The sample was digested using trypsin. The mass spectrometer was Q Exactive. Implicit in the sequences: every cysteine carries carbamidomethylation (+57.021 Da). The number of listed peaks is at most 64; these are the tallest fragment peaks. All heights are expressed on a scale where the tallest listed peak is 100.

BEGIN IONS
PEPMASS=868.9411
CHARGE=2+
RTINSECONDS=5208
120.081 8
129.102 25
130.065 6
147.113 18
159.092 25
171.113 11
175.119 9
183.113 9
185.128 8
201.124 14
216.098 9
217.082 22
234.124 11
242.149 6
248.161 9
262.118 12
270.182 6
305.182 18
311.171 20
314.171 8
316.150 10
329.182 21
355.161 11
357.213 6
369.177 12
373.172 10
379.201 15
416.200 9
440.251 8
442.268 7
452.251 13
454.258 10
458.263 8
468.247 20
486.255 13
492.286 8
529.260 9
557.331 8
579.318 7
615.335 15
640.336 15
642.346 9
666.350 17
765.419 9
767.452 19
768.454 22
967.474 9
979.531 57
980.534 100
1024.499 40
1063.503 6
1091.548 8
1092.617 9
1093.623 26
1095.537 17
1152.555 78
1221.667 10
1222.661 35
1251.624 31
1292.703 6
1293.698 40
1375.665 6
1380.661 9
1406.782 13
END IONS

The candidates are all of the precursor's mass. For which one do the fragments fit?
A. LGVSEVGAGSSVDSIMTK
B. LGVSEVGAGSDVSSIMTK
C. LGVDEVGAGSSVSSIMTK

B fits best.

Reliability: confident
Fragment matches: [(129.10, "y1-H2O+"), (147.11, "y1+"), (171.11, "b2+"), (216.10, "internal AGS"), (248.16, "y2+"), (270.18, "b3+"), (316.15, "internal VSE"), (357.21, "b4+"), (373.17, "internal GVSE"), (379.20, "y3+"), (458.26, "a5+"), (468.25, "b5-H2O+"), (486.26, "b5+"), (492.29, "y4+"), (579.32, "y5+"), (642.35, "b7+"), (666.35, "y6+"), (765.42, "y7+"), (967.47, "y9+"), (1024.50, "y10+"), (1095.54, "y11+"), (1152.56, "y12+"), (1251.62, "y13+"), (1380.66, "y14+")]